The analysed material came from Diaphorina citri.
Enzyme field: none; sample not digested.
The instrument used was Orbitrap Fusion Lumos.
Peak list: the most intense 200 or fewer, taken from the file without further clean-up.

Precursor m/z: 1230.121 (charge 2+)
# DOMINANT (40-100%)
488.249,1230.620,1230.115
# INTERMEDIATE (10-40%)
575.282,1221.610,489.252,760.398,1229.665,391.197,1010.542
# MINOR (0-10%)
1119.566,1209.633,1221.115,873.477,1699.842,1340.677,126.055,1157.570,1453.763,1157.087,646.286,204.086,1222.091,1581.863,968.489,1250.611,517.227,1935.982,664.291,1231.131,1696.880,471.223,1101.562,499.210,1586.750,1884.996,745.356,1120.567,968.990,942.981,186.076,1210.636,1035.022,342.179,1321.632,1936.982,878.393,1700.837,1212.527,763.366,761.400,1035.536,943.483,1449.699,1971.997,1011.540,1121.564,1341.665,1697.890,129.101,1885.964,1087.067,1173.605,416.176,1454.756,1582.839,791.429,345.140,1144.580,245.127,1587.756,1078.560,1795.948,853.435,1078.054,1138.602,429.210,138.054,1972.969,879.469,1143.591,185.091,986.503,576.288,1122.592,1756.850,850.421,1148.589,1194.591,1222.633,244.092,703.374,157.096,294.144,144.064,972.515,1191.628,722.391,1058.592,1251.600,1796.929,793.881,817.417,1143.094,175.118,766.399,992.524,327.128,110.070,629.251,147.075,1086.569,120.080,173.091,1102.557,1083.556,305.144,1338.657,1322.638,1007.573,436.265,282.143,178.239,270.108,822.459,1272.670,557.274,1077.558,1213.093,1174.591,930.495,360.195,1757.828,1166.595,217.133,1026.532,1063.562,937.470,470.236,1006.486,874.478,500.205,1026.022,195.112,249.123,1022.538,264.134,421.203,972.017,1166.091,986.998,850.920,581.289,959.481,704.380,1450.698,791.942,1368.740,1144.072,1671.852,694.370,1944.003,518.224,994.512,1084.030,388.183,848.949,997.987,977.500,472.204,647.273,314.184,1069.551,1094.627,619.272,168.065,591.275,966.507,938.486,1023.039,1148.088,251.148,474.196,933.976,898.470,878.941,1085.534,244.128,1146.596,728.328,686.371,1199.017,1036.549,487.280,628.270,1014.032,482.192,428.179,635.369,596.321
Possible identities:
* ATDQTFVDKLMAQHLGKSPPFQ 0.99
PTMs: none
Theoretical neutral mass: 2458.2315 Da
Share of listed intensity explained: 78%
Bond coverage: 21 of 21
Source protein: Myosin heavy chain, muscle-like isoform X2 (LOC103524328, A0A3Q0JLG5)
Location: 543-564
Species: Diaphorina citri
Precursor neutral mass: 2458.227 Da
Residues whose order the peaks leave open: none
Fragment ions:
- Imm-H, 110.070
- Imm-F, 120.080
- y1, 147.075
- internal SP-28, 157.096
- b2, 173.091
- internal SP, 185.091
- internal PP, 195.112
- internal PF-28, 217.133
- internal DQ, 244.092
- internal DK, 244.128
- internal PF, 245.127
- internal TF, 249.123
- internal HL, 251.148
- internal SPP-18, 264.134
- b3-18, 270.108
- internal SPP, 282.143
- y2, 294.144
- internal TDQ-18, 327.128
- internal PPF, 342.179
- internal TDQ, 345.140
- a4, 388.183
- y3, 391.197
- b4, 416.176
- internal SPPF, 429.210
- internal HLGK, 436.265
- y4-18, 470.236
- y4-17, 471.223
- y4, 488.249
- y4+i, 489.252
- b5-18, 499.210
- b5-17, 500.205
- b5, 517.227
- y5-18, 557.274
- y5, 575.282
- y5+i, 576.288
- y11-18(2+), 596.321
- b6-18, 646.286
- b6-17, 647.273
- b6, 664.291
- y6, 703.374
- y6+i, 704.380
- b7-18, 745.356
- y7, 760.398
- y7+i, 761.400
- b7, 763.366
- y14(2+), 791.429
- b14(2+), 793.881
- y15(2+), 848.949
- b15(2+), 850.421
- b15(2+)+i, 850.920
- y8, 873.477
- y8+i, 874.478
- b8, 878.393
- b16(2+), 878.941
- y16(2+), 898.470
- b17-18(2+), 933.976
- b17(2+), 942.981
- b17(2+)+i, 943.483
- y17(2+), 972.017
- y17(2+)+i, 972.515
- b18-18(2+), 977.500
- b18(2+), 986.503
- b18(2+)+i, 986.998
- y9-18, 992.524
- b9, 1006.486
- y9, 1010.542
- y9+i, 1011.540
- y18-17(2+), 1014.032
- y18(2+), 1022.538
- y18(2+)+i, 1023.039
- b19-18(2+), 1026.022
- b19-18(2+)+i, 1026.532
- b19(2+), 1035.022
- y19-18(2+), 1077.558
- y19-17(2+), 1078.054
- y19-17(2+)+i, 1078.560
- b20(2+), 1083.556
- y19(2+), 1086.569
- y19(2+)+i, 1087.067
- b10-18, 1101.562
- b10-18+i, 1102.557
- b10, 1119.566
- b10+i, 1120.567
- b10+2i, 1121.564
- y10, 1138.602
- y20(2+), 1144.072
- y20(2+)+i, 1144.580
- b21-18(2+), 1148.088
- b21-17(2+), 1148.589
- b21(2+), 1157.087
- y11-18, 1191.628
- y21(2+), 1194.591
- y11, 1209.633
- y11+i, 1210.636
- precursor-18(2+), 1221.115
- precursor-17(2+), 1221.610
- precursor(2+), 1230.115
- precursor(2+)+i, 1230.620
- precursor(2+)+2i, 1231.131
- b11, 1250.611
- b12, 1321.632
- b12+i, 1322.638
- y12, 1340.677
- b13, 1449.699
- b13+i, 1450.698
- y13, 1453.763
- y13+i, 1454.756
- y14, 1581.863
- b14, 1586.750
- b14+i, 1587.756
- a15, 1671.852
- y15, 1696.880
- y15+i, 1697.890
- b15, 1699.842
- b15+i, 1700.837
- b16, 1756.850
- y16, 1795.948
- b17, 1884.996
- a18, 1944.003
- b18, 1971.997